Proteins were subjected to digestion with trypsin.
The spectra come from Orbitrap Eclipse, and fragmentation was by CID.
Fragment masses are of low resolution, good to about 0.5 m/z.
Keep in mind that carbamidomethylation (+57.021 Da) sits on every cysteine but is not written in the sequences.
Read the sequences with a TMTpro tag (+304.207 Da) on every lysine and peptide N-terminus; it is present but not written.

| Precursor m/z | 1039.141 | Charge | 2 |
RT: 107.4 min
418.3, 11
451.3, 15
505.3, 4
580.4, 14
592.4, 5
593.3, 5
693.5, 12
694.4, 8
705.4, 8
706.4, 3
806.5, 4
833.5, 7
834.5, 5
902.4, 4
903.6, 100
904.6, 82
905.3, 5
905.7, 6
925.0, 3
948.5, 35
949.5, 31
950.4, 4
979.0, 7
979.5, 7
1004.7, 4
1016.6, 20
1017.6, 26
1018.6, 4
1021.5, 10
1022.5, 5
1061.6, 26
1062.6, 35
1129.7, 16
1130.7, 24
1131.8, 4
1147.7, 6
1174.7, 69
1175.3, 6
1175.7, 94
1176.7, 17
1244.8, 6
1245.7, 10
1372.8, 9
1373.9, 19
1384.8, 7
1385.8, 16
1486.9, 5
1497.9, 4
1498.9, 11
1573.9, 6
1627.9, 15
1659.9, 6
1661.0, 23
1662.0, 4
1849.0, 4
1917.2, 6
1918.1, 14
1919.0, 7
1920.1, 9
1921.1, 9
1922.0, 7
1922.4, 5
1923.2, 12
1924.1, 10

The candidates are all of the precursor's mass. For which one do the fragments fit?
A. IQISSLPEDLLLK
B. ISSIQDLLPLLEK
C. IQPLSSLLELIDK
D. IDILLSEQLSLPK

B fits best.

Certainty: near certain
Fragment assignments:
y5 903.6
b8 1174.7
b6 948.5
b7 1061.6
y6 1016.6
y7 1129.7
y1 451.3
y2 580.4
y3 693.5
b1 418.3
y9 1372.8
b4 705.4
b5 833.5
b10 1384.8
y8 1244.8
y12 1659.9
b3 592.4
b5 iso1 834.5
b2 505.3
b11 1497.9
y4 806.5
b4 iso1 706.4